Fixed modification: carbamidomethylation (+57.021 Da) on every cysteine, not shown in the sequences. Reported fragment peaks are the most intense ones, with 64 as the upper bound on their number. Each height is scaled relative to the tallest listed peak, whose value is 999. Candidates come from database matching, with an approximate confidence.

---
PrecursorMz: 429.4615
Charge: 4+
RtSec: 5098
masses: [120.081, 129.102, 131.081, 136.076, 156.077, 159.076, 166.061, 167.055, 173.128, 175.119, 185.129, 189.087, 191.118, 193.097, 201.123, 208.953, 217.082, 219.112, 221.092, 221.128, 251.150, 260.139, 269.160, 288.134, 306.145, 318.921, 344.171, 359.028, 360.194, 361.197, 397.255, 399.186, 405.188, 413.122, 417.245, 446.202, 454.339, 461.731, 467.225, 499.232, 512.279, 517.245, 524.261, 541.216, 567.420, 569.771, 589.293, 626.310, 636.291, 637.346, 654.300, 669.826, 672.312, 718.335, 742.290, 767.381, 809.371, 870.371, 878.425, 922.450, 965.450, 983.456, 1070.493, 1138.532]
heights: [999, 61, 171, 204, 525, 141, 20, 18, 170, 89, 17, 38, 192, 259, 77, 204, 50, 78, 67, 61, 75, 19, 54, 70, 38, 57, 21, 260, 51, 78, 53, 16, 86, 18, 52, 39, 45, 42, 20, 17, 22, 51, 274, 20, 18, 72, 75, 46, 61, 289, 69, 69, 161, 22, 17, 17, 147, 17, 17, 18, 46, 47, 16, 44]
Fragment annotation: 156.077 = y1 +H | 269.160 = y2 +L | 397.255 = y3 +K | 512.279 = y4 +D | 672.312 = y5 +C | 809.371 = y6 +H | 405.188 = y6^2+ | 922.450 = y7 +L | 461.731 = y7^2+ | 1138.532 = y9 +SE | 569.771 = y9^2+ | 626.310 = y10^2+ +L | 669.826 = y11^2+ +S | 159.076 = b2 +GT | 306.145 = b3 +F | 251.150 = y2-H2O | 654.300 = y5-H2O | 517.245 = y8-H2O^2+ | 288.134 = b3-H2O | 446.202 = b5-H2O | 131.081 = a2 | 173.128 = int SL-CO | 189.087 = int SE-CO | 191.118 = int FA-CO | 201.123 = int SL | 217.082 = int SE | 219.112 = int FA | 413.122 = int HCD | 467.225 = int SELH | 541.216 = int HCDK | 120.081 = Imm-F
Ranked matches: {"GTFASLSELHCDKLH": 0.99}
Mods: only the fixed ones
Matched intensity: 59%
Bond coverage: 12 of 14
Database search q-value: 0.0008
Observed mass: 1713.817 Da
Residues whose order the peaks leave open: G1-T2, S7-E8

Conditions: The protease here was trypsin. Measured on Q Exactive Plus.